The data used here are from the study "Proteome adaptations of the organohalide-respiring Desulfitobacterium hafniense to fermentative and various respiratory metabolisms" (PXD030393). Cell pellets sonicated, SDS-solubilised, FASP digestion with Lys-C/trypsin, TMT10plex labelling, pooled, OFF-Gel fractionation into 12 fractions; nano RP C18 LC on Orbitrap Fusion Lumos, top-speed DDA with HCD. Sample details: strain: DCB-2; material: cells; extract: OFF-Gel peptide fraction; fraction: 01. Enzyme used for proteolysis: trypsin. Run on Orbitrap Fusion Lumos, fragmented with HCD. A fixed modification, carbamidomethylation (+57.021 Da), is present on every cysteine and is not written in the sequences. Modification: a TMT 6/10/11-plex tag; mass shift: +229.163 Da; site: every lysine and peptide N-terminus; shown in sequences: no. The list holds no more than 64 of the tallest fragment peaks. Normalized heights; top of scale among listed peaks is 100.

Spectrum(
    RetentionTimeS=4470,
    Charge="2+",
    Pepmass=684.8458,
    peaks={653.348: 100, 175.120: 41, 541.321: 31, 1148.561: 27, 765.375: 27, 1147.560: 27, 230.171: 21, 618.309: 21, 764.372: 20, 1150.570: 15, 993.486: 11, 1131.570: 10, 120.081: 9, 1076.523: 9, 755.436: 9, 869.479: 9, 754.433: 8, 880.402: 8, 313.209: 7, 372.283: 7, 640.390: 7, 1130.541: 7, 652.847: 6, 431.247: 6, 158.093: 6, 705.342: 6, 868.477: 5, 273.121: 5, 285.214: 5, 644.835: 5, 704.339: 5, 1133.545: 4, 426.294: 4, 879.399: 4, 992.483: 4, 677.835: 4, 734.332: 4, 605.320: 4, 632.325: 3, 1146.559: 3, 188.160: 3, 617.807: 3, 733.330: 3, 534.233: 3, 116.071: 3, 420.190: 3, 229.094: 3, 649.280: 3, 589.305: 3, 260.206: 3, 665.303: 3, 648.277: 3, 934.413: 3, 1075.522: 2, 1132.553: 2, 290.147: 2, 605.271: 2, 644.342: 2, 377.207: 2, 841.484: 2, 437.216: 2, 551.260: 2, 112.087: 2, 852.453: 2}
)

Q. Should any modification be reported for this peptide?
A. Yes. Modification list: oxidation on M1.

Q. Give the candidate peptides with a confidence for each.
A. M(+15.99)LDVNNFDR (99%)

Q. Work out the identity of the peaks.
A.
175.120: y1
290.147: y2
437.216: y3
551.260: y4
665.303: y5
764.372: y6
879.399: y7
992.483: y8
377.207: b1
605.320: b3
158.093: y1-NH3
273.121: y2-NH3
420.190: y3-NH3
534.233: y4-NH3
648.277: y5-NH3
426.294: b2-CH4SO
541.321: b3-CH4SO
640.390: b4-CH4SO
754.433: b5-CH4SO
868.477: b6-CH4SO
652.847: precursor-CH4SO++
112.087: immonium R-NH3
120.081: immonium F
230.171: cleaved tag

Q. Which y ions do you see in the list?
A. y1, y2, y3, y4, y5, y6, y7 and y8.